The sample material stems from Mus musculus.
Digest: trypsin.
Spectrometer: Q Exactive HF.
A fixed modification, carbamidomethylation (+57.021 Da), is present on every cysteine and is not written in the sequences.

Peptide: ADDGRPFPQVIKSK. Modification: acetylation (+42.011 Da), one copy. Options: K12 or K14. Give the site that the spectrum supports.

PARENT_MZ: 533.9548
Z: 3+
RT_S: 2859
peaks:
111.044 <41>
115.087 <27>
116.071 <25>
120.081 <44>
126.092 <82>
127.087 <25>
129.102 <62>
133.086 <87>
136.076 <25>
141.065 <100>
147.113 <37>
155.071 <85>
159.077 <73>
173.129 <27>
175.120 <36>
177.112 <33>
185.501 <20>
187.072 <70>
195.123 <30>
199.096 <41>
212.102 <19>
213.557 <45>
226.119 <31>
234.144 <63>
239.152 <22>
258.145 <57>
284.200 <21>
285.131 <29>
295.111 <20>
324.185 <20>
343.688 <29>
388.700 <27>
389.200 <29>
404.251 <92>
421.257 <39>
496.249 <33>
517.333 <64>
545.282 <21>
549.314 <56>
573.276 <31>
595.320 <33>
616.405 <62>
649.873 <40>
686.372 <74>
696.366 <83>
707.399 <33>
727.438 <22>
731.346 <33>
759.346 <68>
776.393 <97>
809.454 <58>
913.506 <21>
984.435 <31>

With the modification at K12, the peptide reads ADDGRPFPQVIK[+42.0106]SK. The evidence from y1 at 147.113 and y2 at 234.144 fits K12 and not K14.

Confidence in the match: confident
Marked peaks: 147.113 y1, 234.144 y2, 404.251 y3, 517.333 y4, 616.405 y5, 421.257 y7++, 649.873 y11++, 707.399 y12++, 187.072 b2, 759.346 b7, 984.435 b9, 129.102 y1-H2O, 727.438 y6-NH3, 159.077 a2, 731.346 a7, 120.081 imm. F, 126.092 imm. K(ac)-NH3